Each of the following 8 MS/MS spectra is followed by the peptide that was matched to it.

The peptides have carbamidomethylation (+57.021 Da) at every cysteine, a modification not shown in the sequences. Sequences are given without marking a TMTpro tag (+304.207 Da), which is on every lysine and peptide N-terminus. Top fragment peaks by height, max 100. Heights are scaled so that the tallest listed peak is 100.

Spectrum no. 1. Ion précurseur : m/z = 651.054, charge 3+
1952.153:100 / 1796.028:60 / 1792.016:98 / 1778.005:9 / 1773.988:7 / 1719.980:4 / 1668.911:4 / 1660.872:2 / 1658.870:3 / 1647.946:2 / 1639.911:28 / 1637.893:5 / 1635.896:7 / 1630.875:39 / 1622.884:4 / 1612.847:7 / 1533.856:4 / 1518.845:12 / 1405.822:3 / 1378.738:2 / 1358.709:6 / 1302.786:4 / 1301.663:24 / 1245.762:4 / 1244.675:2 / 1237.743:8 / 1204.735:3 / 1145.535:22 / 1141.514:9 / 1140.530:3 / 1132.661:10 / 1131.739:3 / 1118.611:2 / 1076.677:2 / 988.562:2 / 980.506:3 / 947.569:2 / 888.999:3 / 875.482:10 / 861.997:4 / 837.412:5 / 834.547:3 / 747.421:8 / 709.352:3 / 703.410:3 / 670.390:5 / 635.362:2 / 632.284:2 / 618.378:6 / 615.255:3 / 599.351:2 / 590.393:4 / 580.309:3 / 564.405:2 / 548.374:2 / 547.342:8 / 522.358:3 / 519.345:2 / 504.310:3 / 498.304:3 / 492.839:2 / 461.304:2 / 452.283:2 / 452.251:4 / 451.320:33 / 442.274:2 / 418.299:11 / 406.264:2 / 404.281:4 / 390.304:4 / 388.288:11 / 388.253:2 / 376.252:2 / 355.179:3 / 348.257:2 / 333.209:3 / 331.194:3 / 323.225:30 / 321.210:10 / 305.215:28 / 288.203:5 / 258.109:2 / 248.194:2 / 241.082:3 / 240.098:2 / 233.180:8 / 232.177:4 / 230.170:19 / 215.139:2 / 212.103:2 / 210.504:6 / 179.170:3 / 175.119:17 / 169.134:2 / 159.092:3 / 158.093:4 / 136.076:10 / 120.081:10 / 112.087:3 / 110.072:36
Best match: LEAEQIENLRK
How sure: probable, 90%
Also possible: none close
What each peak is: 451.320 (y1) | 834.547 (y4) | 1076.677 (y6) | 1204.735 (y7) | 1533.856 (y10) | 418.299 (b1) | 547.342 (b2) | 618.378 (b3) | 747.421 (b4) | 875.482 (b5) | 988.562 (b6) | 390.304 (a1) | 519.345 (a2) | 112.087 (imm(R-NH3)) | 305.215 (whole tag)

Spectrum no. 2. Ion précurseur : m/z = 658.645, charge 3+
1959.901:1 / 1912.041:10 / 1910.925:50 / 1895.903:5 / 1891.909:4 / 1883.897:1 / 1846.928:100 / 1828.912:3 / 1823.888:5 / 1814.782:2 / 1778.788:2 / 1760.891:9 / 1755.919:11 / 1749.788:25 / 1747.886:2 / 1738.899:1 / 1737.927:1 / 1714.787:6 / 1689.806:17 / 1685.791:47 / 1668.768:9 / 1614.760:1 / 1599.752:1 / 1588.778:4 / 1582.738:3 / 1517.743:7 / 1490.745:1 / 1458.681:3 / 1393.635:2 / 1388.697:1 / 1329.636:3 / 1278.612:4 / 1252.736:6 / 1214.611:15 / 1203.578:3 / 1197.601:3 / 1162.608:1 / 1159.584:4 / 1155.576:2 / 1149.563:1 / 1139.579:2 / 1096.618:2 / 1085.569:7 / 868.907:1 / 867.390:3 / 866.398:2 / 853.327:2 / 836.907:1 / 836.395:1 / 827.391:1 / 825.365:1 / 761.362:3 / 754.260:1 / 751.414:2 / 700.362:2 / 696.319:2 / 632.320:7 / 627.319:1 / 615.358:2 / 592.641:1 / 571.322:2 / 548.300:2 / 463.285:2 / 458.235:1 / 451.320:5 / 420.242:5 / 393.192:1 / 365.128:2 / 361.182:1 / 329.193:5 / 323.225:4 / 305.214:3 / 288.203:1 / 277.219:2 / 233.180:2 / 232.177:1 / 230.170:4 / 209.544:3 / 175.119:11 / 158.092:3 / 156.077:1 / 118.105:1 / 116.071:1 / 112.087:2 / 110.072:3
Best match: M(ox)EDETQRELEAM(ox)R
How sure: probable, 90%
Also possible: none close
What each peak is: 175.119 (y1) | 393.192 (y3) | 1149.563 (y9) | 1278.612 (y10) | 1393.635 (y11) | 696.319 (b3) | 825.365 (b4) | 158.092 (y1-NH3) | 329.193 (y3-CH4SO) | 458.235 (y4-CH4SO) | 571.322 (y5-CH4SO) | 700.362 (y6-CH4SO) | 1085.569 (y9-CH4SO) | 1214.611 (y10-CH4SO) | 1329.636 (y11-CH4SO) | 1458.681 (y12-CH4SO) | 632.320 (b3-CH4SO) | 761.362 (b4-CH4SO) | 1388.697 (b9-CH4SO) | 1517.743 (b10-CH4SO) | 1588.778 (b11-CH4SO) | 112.087 (imm(R-NH3)) | 305.214 (whole tag)

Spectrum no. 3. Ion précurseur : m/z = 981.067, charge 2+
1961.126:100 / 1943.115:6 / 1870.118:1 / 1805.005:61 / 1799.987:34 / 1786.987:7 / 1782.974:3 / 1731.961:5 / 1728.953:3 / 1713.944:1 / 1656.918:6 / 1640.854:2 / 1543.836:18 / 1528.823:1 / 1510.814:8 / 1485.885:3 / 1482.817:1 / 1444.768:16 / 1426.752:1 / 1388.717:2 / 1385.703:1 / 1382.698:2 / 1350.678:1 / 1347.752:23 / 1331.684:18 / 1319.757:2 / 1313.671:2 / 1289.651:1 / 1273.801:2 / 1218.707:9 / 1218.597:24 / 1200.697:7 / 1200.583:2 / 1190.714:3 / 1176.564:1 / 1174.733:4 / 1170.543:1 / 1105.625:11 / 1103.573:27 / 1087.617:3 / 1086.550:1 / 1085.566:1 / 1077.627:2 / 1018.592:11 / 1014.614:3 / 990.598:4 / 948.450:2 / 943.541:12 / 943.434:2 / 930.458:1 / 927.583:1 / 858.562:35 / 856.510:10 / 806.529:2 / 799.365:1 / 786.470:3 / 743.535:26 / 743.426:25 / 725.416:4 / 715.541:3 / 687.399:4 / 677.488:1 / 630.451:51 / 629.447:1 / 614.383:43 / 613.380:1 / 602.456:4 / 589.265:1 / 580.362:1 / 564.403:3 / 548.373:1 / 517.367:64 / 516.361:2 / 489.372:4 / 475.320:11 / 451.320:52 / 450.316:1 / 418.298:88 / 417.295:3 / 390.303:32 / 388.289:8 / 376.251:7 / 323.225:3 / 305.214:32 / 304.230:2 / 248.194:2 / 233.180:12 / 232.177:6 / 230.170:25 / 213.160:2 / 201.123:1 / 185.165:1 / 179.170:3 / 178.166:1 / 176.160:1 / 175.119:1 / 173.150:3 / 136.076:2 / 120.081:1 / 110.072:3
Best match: IVLLDCSLEYK
How sure: secure, 99%
Also possible: none close
What each peak is: 451.320 (y1) | 614.383 (y2) | 743.426 (y3) | 856.510 (y4) | 943.541 (y5) | 1103.573 (y6) | 1218.597 (y7) | 1331.684 (y8) | 1444.768 (y9) | 1543.836 (y10) | 418.298 (b1) | 517.367 (b2) | 630.451 (b3) | 743.535 (b4) | 858.562 (b5) | 1018.592 (b6) | 1105.625 (b7) | 1218.707 (b8) | 1347.752 (b9) | 1510.814 (b10) | 725.416 (y3-H2O) | 1085.566 (y6-H2O) | 1086.550 (y6-NH3) | 1200.583 (y7-H2O) | 1313.671 (y8-H2O) | 1426.752 (y9-H2O) | 1087.617 (b7-H2O) | 1200.697 (b8-H2O) | 390.303 (a1) | 489.372 (a2) | 602.456 (a3) | 715.541 (a4) | 990.598 (a6) | 1077.627 (a7) | 1190.714 (a8) | 1319.757 (a9) | 1482.817 (a10) | 1961.126 (prec) | 185.165 (int(VL-CO)) | 201.123 (int(SL)) | 213.160 (int(VL)) | 136.076 (imm(Y)) | 305.214 (whole tag)

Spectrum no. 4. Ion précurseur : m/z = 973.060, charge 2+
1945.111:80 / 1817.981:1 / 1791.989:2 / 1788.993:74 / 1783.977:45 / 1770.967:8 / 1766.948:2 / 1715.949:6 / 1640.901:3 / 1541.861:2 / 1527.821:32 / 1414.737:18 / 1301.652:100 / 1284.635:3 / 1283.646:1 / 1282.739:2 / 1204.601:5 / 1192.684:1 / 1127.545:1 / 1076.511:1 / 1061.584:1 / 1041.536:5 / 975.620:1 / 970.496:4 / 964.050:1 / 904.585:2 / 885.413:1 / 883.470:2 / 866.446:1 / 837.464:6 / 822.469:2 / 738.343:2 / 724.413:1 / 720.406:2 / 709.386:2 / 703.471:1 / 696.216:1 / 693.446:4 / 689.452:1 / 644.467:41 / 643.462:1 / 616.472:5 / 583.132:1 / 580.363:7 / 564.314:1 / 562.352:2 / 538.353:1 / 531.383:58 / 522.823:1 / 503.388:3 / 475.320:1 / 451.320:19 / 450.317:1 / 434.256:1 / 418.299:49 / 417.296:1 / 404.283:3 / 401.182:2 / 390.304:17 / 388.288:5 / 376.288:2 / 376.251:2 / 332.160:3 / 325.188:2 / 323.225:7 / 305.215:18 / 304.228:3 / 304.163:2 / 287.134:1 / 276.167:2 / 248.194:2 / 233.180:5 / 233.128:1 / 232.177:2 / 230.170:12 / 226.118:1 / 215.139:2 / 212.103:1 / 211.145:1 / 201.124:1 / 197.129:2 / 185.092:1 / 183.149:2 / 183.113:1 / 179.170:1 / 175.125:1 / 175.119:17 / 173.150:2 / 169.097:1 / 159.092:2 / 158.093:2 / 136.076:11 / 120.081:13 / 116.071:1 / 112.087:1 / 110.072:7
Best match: ILIPYASYGVFLER
How sure: secure, 99%
Also possible: none close
What each peak is: 175.119 (y1) | 304.163 (y2) | 564.314 (y4) | 720.406 (y6) | 883.470 (y7) | 970.496 (y8) | 1041.536 (y9) | 1204.601 (y10) | 1301.652 (y11) | 1414.737 (y12) | 1527.821 (y13) | 418.299 (b1) | 531.383 (b2) | 644.467 (b3) | 904.585 (b5) | 975.620 (b6) | 1282.739 (b9) | 158.093 (y1-NH3) | 287.134 (y2-NH3) | 866.446 (y7-NH3) | 1283.646 (y11-H2O) | 1284.635 (y11-NH3) | 390.304 (a1) | 503.388 (a2) | 616.472 (a3) | 964.050 (prec-H2O^2+) | 1945.111 (prec) | 183.149 (int(IP-CO)) | 211.145 (int(IP)) | 332.160 (int(PYA)) | 112.087 (imm(R-NH3)) | 120.081 (imm(F)) | 136.076 (imm(Y)) | 305.215 (whole tag)

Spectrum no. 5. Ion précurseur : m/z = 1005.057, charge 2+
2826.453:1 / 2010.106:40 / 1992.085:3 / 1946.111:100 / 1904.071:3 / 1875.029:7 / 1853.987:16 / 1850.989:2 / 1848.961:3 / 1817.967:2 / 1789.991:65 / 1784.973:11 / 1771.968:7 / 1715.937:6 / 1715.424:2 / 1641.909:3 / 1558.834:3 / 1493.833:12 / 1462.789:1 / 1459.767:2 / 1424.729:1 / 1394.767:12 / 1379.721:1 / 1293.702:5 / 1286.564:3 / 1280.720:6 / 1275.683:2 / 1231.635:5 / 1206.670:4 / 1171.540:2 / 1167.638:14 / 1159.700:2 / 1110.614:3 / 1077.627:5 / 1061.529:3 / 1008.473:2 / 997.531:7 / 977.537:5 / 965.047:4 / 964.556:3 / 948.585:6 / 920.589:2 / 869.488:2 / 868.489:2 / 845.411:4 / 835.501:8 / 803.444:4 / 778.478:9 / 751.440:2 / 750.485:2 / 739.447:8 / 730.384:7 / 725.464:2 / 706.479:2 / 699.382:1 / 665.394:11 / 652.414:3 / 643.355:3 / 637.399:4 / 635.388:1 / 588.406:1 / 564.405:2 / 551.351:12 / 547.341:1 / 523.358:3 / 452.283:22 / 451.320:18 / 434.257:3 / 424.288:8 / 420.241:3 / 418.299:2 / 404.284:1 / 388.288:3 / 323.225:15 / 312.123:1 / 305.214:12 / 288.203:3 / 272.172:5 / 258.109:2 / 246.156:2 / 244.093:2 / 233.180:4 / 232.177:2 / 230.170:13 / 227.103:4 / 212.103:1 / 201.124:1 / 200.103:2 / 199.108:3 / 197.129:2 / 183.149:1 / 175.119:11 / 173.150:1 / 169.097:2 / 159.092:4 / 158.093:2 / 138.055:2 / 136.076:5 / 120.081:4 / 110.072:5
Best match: FVNLGIEESPALM(ox)LR
How sure: secure, 99%
Also possible: none close
What each peak is: 175.119 (y1) | 288.203 (y2) | 803.444 (y7) | 1061.529 (y9) | 1231.635 (y11) | 452.283 (b1) | 551.351 (b2) | 665.394 (b3) | 778.478 (b4) | 835.501 (b5) | 948.585 (b6) | 1077.627 (b7) | 1206.670 (b8) | 1293.702 (b9) | 158.093 (y1-NH3) | 652.414 (y6-CH4SO) | 699.382 (y6-NH3) | 739.447 (y7-CH4SO) | 868.489 (y8-CH4SO) | 997.531 (y9-CH4SO) | 1110.614 (y10-CH4SO) | 1167.638 (y11-CH4SO) | 1280.720 (y12-CH4SO) | 1394.767 (y13-CH4SO) | 1493.833 (y14-CH4SO) | 1275.683 (b9-H2O) | 1817.967 (b14-NH3) | 424.288 (a1) | 523.358 (a2) | 637.399 (a3) | 750.485 (a4) | 920.589 (a6) | 120.081 (imm(F)) | 305.214 (whole tag) | 869.488 (y8-CH4SO 13C)

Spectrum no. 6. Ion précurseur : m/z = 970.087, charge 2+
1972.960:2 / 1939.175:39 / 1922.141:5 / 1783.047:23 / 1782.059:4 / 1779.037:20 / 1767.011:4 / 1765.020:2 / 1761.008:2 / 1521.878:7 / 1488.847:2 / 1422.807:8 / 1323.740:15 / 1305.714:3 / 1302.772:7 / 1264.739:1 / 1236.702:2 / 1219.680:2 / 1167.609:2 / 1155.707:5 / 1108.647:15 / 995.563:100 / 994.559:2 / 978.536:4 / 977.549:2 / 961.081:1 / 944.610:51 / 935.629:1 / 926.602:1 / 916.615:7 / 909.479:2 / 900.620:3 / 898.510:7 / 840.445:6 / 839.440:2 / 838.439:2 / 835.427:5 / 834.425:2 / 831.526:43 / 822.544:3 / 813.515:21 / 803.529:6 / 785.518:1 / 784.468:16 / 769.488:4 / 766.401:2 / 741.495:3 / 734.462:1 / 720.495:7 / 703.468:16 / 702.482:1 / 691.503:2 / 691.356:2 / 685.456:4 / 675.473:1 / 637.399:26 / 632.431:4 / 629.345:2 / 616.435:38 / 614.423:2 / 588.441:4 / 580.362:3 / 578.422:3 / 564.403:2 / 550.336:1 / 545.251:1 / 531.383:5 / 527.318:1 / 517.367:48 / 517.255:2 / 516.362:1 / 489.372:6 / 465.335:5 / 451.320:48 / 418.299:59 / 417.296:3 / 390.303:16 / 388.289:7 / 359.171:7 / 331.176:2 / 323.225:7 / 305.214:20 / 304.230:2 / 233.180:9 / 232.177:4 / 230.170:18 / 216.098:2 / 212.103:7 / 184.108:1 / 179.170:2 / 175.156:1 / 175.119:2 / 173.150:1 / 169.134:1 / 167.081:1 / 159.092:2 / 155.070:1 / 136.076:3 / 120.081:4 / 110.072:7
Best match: LVVSQLPNFWK
How sure: secure, 99%
Also possible: none close
What each peak is: 451.320 (y1) | 637.399 (y2) | 784.468 (y3) | 898.510 (y4) | 995.563 (y5) | 1108.647 (y6) | 1236.702 (y7) | 1323.740 (y8) | 1422.807 (y9) | 1521.878 (y10) | 418.299 (b1) | 517.367 (b2) | 616.435 (b3) | 703.468 (b4) | 831.526 (b5) | 944.610 (b6) | 1155.707 (b8) | 1302.772 (b9) | 1488.847 (b10) | 978.536 (y5-NH3) | 1219.680 (y7-NH3) | 685.456 (b4-H2O) | 813.515 (b5-H2O) | 926.602 (b6-H2O) | 390.303 (a1) | 489.372 (a2) | 588.441 (a3) | 675.473 (a4) | 803.529 (a5) | 916.615 (a6) | 961.081 (prec-H2O^2+) | 1939.175 (prec) | 184.108 (int(PN-CO)) | 212.103 (int(PN)) | 216.098 (int(SQ)) | 359.171 (int(PNF)) | 545.251 (int(PNFW)) | 120.081 (imm(F)) | 159.092 (imm(W)) | 305.214 (whole tag)

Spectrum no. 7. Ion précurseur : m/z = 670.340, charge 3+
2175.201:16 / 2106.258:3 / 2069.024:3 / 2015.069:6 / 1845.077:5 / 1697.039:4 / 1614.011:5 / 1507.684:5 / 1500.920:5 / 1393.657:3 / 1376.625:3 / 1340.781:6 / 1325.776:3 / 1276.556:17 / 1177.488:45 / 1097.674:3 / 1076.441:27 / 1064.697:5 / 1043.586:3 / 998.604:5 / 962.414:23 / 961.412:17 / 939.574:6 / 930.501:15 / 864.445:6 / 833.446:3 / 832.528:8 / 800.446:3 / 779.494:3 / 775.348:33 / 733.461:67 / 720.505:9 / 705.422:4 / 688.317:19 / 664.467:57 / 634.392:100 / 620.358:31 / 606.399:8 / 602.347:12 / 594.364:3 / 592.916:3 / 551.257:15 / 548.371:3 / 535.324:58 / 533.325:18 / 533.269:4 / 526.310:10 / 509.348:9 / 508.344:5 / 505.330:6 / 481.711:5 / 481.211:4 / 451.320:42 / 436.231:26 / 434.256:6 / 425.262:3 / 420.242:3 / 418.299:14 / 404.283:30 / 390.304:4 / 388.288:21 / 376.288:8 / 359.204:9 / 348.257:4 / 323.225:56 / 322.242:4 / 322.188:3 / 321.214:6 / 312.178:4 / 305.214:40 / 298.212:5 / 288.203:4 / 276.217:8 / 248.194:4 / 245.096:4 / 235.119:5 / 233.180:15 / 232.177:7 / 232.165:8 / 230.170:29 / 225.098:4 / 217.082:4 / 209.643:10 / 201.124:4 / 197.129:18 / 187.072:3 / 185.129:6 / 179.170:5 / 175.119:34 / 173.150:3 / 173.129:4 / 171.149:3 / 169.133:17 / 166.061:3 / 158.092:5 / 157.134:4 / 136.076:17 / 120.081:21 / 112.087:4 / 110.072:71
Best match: VMVVVTDGESHDNFR
How sure: secure, 99%
Also possible: none close
What each peak is: 175.119 (y1) | 322.188 (y2) | 436.231 (y3) | 551.257 (y4) | 688.317 (y5) | 775.348 (y6) | 961.412 (y8) | 481.211 (y8^2+) | 1076.441 (y9) | 1177.488 (y10) | 1276.556 (y11) | 404.283 (b1) | 535.324 (b2) | 634.392 (b3) | 733.461 (b4) | 832.528 (b5) | 158.092 (y1-NH3) | 376.288 (a1) | 606.399 (a3) | 173.129 (int(VT-CO)) | 187.072 (int(GE)) | 201.124 (int(VT)) | 217.082 (int(TD)) | 225.098 (int(SH)) | 298.212 (int(VVV)) | 110.072 (imm(H)) | 112.087 (imm(R-NH3)) | 120.081 (imm(F)) | 305.214 (whole tag)

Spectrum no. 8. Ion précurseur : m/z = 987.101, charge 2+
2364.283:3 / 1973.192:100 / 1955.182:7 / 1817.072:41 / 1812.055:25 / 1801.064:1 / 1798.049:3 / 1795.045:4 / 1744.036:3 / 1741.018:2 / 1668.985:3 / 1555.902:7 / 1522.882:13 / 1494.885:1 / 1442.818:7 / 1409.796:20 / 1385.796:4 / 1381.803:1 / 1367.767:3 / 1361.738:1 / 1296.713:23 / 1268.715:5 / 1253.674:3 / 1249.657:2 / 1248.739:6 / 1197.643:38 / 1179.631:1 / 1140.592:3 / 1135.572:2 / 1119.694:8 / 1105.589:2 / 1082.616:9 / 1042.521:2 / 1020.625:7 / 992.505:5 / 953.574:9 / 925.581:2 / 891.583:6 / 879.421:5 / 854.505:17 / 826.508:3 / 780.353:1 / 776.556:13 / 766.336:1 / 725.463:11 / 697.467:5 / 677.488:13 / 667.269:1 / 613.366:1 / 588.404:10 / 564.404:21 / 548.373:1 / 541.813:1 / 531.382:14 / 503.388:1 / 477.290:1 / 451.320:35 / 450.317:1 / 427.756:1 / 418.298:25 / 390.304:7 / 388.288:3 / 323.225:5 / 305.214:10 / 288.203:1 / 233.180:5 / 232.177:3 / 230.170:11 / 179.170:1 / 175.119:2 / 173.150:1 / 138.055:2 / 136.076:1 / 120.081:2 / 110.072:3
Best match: LLGHEVEDVIIK
How sure: secure, 99%
Also possible: none close
What each peak is: 451.320 (y1) | 564.404 (y2) | 677.488 (y3) | 776.556 (y4) | 891.583 (y5) | 1020.625 (y6) | 1119.694 (y7) | 1248.739 (y8) | 1385.796 (y9) | 1442.818 (y10) | 1555.902 (y11) | 418.298 (b1) | 531.382 (b2) | 588.404 (b3) | 725.463 (b4) | 854.505 (b5) | 953.574 (b6) | 477.290 (b6^2+) | 1082.616 (b7) | 541.813 (b7^2+) | 1197.643 (b8) | 1296.713 (b9) | 1409.796 (b10) | 1522.882 (b11) | 1179.631 (b8-H2O) | 390.304 (a1) | 503.388 (a2) | 697.467 (a4) | 826.508 (a5) | 925.581 (a6) | 1268.715 (a9) | 1381.803 (a10) | 1494.885 (a11) | 1973.192 (prec) | 110.072 (imm(H)) | 305.214 (whole tag)

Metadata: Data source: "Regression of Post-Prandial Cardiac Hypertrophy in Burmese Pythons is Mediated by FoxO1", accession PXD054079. The sample analysed here came from Python bivittatus. Protease: trypsin. MS/MS acquired on Q Exactive HF-X. Fragment m/z values are singly charged equivalents where a charge could be assigned, and as recorded otherwise.